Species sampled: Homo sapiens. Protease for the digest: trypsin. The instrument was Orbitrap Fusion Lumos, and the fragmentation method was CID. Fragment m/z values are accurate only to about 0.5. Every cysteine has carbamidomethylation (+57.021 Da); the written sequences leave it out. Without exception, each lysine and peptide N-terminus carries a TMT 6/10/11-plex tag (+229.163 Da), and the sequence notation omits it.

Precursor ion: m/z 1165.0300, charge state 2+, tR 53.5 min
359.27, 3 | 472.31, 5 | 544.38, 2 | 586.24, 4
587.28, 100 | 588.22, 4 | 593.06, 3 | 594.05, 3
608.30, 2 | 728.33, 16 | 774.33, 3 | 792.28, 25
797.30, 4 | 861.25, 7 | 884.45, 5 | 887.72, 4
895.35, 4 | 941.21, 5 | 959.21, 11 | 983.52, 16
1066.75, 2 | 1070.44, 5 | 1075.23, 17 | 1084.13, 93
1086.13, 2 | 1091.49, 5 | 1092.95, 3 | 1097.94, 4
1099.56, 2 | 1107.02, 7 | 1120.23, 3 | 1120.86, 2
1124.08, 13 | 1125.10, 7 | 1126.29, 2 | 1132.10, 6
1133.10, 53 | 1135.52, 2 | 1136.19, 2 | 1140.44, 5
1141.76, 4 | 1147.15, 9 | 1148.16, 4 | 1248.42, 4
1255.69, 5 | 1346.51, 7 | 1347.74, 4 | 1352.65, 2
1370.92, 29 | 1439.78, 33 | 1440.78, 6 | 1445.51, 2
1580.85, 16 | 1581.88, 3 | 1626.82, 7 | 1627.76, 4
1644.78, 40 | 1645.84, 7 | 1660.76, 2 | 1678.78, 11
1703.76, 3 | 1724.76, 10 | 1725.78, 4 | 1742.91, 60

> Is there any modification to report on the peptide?
Yes, the peptide bears phosphorylation on S12 and oxidation on M16.

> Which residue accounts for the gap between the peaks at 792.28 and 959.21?
They sit 166.93 apart, and that matches serine (S) with phosphorylation (residue mass 167.00).

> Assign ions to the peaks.
608.30 is y(5), 792.28 is y(7) +PS, 959.21 is y(8) +S(ph), 1346.51 is y(12), 1445.51 is y(13) +V, 1742.91 is y(16) +PSL, 359.27 is b(1) +E, 472.31 is b(2) +L, 587.28 is b(3) +D, 884.45 is b(6) +PSL, 983.52 is b(7) +V, 1070.44 is b(8) +S, 1141.76 is b(9) +A, 1255.69 is b(10) +N, 1370.92 is b(11) +D, 861.25 is y(8)-H3PO4, 941.21 is y(8)-H2O, 1248.42 is y(12)-H3PO4, 1644.78 is y(16)-H3PO4, 1724.76 is y(16)-H2O, 1352.65 is b(11)-H2O, 1439.78 is b(12)-H3PO4, 1703.76 is b(14)-H2O, 588.22 is b(3) 13C, 1440.78 is b(12)-H3PO4 13C

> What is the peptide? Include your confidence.
ELDPSLVSANDS(ph)PSGM(ox)QTR (prob. 85%); else ELDPSLVSANDSPS(ph)GM(ox)QTR (prob. 10%)
Too few site-determining ions to place the modification firmly.

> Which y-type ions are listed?
y5, y7, y8, y12, y13 and y16.

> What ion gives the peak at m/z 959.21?
mz=959.21; ion=y(8); description=the last 8 residues (SPSGMQTR), charge 1+

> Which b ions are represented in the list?
b1, b2, b3, b6, b7, b8, b9, b10 and b11.